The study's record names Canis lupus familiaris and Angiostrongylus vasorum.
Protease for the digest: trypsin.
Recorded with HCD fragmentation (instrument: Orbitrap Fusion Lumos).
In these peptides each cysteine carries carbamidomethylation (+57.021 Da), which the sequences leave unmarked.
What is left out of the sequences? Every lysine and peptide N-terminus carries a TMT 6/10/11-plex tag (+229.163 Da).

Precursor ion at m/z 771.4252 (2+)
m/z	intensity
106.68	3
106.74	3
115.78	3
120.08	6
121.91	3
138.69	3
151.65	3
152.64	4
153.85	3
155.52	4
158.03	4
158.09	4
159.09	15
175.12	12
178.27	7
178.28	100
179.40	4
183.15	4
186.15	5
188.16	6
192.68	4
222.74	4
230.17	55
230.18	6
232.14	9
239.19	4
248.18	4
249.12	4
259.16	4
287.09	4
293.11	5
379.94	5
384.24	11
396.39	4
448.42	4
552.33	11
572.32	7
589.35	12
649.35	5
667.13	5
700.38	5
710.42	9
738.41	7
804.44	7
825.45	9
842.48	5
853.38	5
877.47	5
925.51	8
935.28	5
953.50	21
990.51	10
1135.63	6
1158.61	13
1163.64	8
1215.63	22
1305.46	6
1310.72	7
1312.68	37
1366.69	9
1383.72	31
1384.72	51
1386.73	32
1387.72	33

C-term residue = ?
Arginine (R).

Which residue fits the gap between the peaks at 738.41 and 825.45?
The spacing of 87.04 matches serine (S), whose residue mass is 87.03.

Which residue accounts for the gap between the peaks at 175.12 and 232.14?
Here the gap is 57.02, a match for glycine (G) with its residue mass of 57.02.

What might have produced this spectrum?
PGPAWSQPLFGR - 0.99

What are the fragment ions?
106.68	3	?
106.74	3	?
115.78	3	?
120.08	6	F immonium
121.91	3	?
138.69	3	?
151.65	3	?
152.64	4	?
153.85	3	?
155.52	4	?
158.03	4	?
158.09	4	y1-17
159.09	15	W immonium
175.12	12	y1
178.27	7	?
178.28	100	?
179.40	4	?
183.15	4	?
186.15	5	?
188.16	6	?
192.68	4	?
222.74	4	?
230.17	55	cleaved tag
230.18	6	?
232.14	9	y2
239.19	4	?
248.18	4	?
249.12	4	?
259.16	4	?
287.09	4	?
293.11	5	?
379.94	5	?
384.24	11	b2
396.39	4	?
448.42	4	?
552.33	11	b4
572.32	7	y5-17
589.35	12	y5
649.35	5	?
667.13	5	?
700.38	5	y6-17
710.42	9	a5
738.41	7	b5
804.44	7	y7
825.45	9	b6
842.48	5	?
853.38	5	?
877.47	5	?
925.51	8	a7
935.28	5	?
953.50	21	b7
990.51	10	y8
1135.63	6	?
1158.61	13	y10
1163.64	8	b9
1215.63	22	y11
1305.46	6	?
1310.72	7	b10
1312.68	37	?
1366.69	9	?
1383.72	31	?
1384.72	51	?
1386.73	32	?
1387.72	33	?

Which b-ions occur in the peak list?
b2, b4, b5, b6, b7, b9 and b10.

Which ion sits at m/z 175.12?
The signal at m/z 175.12 is annotated y1: the last residue (R), charge 1+.